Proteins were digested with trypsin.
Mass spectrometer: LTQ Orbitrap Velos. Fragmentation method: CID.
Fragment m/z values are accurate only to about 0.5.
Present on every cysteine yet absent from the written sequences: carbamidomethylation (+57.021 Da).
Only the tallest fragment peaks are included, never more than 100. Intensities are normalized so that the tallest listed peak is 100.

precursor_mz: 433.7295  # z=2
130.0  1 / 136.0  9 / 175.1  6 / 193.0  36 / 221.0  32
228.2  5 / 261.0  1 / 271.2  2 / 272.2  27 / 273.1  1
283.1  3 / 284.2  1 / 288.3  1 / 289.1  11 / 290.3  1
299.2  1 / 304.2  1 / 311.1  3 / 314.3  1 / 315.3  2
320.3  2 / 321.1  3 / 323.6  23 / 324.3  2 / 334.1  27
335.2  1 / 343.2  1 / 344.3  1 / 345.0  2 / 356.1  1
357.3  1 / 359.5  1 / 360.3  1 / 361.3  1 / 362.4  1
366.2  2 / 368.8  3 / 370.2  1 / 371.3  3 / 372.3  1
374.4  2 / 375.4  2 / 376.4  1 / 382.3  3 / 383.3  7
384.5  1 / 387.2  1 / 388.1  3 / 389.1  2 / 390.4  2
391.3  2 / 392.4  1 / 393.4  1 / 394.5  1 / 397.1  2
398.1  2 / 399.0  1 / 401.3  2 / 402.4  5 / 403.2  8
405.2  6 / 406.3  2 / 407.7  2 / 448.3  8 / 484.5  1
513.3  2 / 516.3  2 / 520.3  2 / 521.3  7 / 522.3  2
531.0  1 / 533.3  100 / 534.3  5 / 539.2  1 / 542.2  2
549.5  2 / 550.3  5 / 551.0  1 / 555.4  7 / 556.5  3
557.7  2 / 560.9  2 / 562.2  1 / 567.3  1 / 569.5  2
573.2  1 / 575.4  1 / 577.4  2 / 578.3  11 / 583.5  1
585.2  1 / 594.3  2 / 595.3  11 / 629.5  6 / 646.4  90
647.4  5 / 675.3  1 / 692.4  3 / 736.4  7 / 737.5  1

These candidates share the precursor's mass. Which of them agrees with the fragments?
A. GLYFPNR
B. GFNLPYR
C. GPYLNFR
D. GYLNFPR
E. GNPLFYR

Candidate D, GYLNFPR. b and y ion matches: 7 for A, 3 for B, 4 for C, 11 for D and 4 for E.

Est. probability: 0.99
Fragment matches: {"136.0": "immonium Y", "175.1": "y1", "193.0": "a2", "221.0": "b2", "272.2": "y2", "323.6": "y5^2+", "334.1": "b3", "401.3": "y3-18", "405.2": "y6^2+", "448.3": "b4", "516.3": "y4-17", "533.3": "y4", "534.3": "y4 isotope", "578.3": "b5-17", "595.3": "b5", "646.4": "y5", "647.4": "y5 isotope", "692.4": "b6"}